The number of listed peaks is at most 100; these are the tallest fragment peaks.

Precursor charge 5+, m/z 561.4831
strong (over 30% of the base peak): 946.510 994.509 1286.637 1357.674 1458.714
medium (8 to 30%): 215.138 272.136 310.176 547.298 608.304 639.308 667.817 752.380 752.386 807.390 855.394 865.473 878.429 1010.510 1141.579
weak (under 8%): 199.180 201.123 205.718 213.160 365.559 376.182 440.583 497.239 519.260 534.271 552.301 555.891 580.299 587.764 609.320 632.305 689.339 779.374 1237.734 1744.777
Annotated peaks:
| m/z | ion |
|---|---|
| 310.176 | y2+ +YK |
| 552.301 | y4+ +EL |
| 855.394 | y7+ +GMD |
| 632.305 | y10++ +ITH[Carbamidomethyl] |
| 272.136 | b2+ +RD |
| 639.308 | b5+ +HMV |
| 752.386 | b6+ +L |
| 865.473 | b7+ +L |
| 994.509 | b8+ +E |
| 1141.579 | b9+ +F |
Matches:
1. RDHMVLLEFVTAAGITH[Carbamidomethyl]GMDELYK - 0.15
2. RDHMVLLEFVTAAGITHGM[Carbamidomethyl]DELYK - 0.05
3. RDHMVLLEFVTAAGITHGMD[Carbamidomethyl]ELYK - 0.05
Too few site-determining ions to place the modification firmly.
Observed mass: 2802.379 Da

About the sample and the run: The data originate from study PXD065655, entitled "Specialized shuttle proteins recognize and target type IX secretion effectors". The sample derives from Flavobacterium johnsoniae. Experimental condition: strain: CJ1827 (streptomycin-resistant derivative of ATCC 17061); material: cell lysate; medium: Casitone Yeast Extract (CYE); extract: anti-GFP co-immunoprecipitation after DSSO cross-linking. Digested with trypsin. The peptides were measured on Q Exactive Plus. Processing: isotope clusters collapsed and converted to charge 1; other peaks left as measured.